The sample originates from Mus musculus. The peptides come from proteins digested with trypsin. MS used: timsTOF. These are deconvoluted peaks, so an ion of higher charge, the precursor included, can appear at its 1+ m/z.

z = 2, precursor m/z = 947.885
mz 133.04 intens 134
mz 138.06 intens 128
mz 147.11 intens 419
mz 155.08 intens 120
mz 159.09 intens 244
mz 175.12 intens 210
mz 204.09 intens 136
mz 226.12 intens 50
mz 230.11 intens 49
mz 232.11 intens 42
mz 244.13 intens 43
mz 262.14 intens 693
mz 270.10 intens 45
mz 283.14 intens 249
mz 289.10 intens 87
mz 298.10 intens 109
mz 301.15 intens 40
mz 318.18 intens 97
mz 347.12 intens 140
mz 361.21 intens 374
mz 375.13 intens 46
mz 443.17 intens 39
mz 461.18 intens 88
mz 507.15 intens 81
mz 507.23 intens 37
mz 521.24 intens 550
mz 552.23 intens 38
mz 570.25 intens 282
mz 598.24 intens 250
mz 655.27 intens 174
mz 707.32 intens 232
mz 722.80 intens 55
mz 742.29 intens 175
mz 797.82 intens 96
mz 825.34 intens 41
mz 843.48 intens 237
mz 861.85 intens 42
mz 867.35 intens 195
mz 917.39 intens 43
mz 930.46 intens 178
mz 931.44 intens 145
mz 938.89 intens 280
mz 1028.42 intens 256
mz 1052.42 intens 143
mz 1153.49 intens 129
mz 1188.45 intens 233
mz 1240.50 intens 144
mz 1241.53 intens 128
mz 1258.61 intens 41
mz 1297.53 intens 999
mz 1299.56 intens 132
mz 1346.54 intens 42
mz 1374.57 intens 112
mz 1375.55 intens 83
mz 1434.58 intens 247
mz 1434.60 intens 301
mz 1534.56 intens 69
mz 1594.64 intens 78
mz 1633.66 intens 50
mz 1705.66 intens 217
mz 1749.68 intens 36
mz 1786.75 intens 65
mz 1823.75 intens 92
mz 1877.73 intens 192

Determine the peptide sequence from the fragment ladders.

Precursor at m/z 947.885 and 2+, hence neutral mass 1893.755 Da.

y ions: C-terminus first, starting mass water plus a proton (19.018):
y1 147.11: +128.09 = K
y2 262.14: +115.03 = D
y3 361.21: +99.07 = V
y4 521.24: +160.03 = C(+57.02)
y5 707.32: +186.08 = W
y6 867.35: +160.03 = C(+57.02)
y8 1052.42: +185.07 = a gap, perhaps A + N, or G + Q
y10 1240.50: +188.08 = a gap, perhaps G + M, or S + T
y11 1297.53: +57.03 = G
y12 1434.60: +137.07 = H
y13 1594.64: +160.04 = C(+57.02)
y15 1823.75: +229.11 = a gap, perhaps Q + T
Gap between the last y ion and the whole peptide (MH+): 71.01 = A

b ions read from the N-terminal end; the starting point is a proton (1.007):
b 301.15: +300.14 = an unresolved gap
b 461.18: +160.03 = C(+57.02)
b 598.24: +137.06 = H
b 655.27: +57.03 = G
b 742.29: +87.02 = S
b 1028.42: +286.13 = an unresolved gap
b 1188.45: +160.03 = C(+57.02)
b 1534.56: +346.11 = a gap, perhaps C(+57.02) + W
MH+ minus water minus the last b ion: 342.19 = a gap, perhaps R + W

Joining the ladders at b 742.29 and y 1052.42: 101.06 = T

These singly charged ions give only part of the sequence: A<229.11>C(cam)HGST<185.07>C(cam)WC(cam)VDK.

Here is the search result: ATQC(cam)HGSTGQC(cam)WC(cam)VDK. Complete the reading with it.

229.11 = TQ (calculated 229.106)
185.07 = GQ (calculated 185.080)
The peptide's calculated mass is 1893.756 Da.

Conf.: very high, 99%
Fragment annotation: 147.11 y1 +K, 262.14 y2 +D, 361.21 y3 +V, 521.24 y4 +C(cam), 707.32 y5 +W, 867.35 y6 +C(cam), 1052.42 y8 +GQ, 1153.49 y9 +T, 1240.50 y10 +S, 1297.53 y11 +G, 1434.60 y12 +H, 1594.64 y13 +C(cam), 797.82 y13++, 861.85 y14++ +Q, 1823.75 y15 +T, 301.15 b3 +ATQ, 461.18 b4 +C(cam), 598.24 b5 +H, 655.27 b6 +G, 742.29 b7 +S, 1028.42 b10 +TGQ, 1188.45 b11 +C(cam), 1534.56 b13 +WC(cam), 1633.66 b14 +V, 244.13 y2-H2O, 1705.66 y14-NH3, 155.08 b2-H2O, 283.14 b3-H2O, 443.17 b4-H2O, 825.34 b8-H2O, 570.25 a5, 938.89 precursor-H2O++, 230.11 TQ internal, 270.10 C(cam)H-CO internal, 289.10 QC(cam) internal, 298.10 C(cam)H internal, 347.12 C(cam)W internal, 375.13 C(cam)VD internal, 507.15 C(cam)WC(cam) internal, 133.04 imm C(cam), 159.09 imm W